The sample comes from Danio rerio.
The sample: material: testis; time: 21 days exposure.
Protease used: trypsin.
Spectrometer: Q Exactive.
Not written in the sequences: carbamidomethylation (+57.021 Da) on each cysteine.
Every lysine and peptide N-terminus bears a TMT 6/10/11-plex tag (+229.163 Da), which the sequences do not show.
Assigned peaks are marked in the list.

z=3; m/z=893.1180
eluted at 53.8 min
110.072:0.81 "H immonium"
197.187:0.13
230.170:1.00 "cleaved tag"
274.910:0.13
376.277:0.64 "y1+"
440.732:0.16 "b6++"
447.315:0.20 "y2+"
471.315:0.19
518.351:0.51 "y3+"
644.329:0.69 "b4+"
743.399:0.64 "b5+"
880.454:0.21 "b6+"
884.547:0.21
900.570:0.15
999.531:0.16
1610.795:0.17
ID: MAPDVHFPVQYEECVQAAK
Match confidence: probable, 90%
Chemical formula: C114[13C]8H187N27[15N]2O34S2; Theoretical neutral mass: 2676.3446 Da; Error: -4.6 ppm; Bond coverage: 6 of 18; Source protein: Neutral cholesterol ester hydrolase 1 (nceh1a, Q6DKF1); Protein positions: 148-166